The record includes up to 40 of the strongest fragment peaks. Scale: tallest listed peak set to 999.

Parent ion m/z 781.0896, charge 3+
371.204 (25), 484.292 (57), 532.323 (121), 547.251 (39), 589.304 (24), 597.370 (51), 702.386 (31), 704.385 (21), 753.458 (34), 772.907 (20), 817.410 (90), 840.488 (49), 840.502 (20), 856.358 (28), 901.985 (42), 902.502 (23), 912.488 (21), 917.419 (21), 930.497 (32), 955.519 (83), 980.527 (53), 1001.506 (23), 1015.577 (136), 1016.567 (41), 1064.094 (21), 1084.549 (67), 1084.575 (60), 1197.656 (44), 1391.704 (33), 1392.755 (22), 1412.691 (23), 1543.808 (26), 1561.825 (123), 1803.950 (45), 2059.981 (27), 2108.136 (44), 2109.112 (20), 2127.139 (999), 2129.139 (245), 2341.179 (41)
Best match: TLPAGVYTLN[Deamidated]LLEN[Deamidated]SGVIISHK (probable, 90%)
Mods: deamidation on N10 and deamidation on N14
Elemental formula: C106H173N25O34
Theoretical neutral mass: 2340.2577 Da
Precursor mass error: -4.6 ppm
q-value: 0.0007
From protein: T9SS C-terminal target domain-containing protein (D1631_17970, A0A3M7TKW2)
Protein positions: 430-451
Species: Chryseobacterium nematophagum
Precursor neutral mass: 2340.247 Da
Order not fixed by the main ion series: T1-L2, P3-V6, T8-L11, G16-V17, S20-K22
Peak annotations: y(3) = 371.204, y(4) = 484.292, y(5) = 597.370, y(7) = 753.458, y(8) = 840.488, y(9) = 955.519, y(10) = 1084.575, y(11) = 1197.656, y(16)++ = 901.985, y(20) = 2127.139, b(7) = 702.386, y(13)-H2O++ = 704.385, y(20)-H2O = 2109.112

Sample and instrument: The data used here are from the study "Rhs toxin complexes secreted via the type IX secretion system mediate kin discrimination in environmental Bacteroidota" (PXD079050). Species: Chryseobacterium nematophagum. Sample details: material: culture supernatant (secreted proteins); genotype: wild type; time: overnight culture; extract: TCA precipitation. Cleavage enzyme: trypsin. The spectra were recorded on timsTOF HT.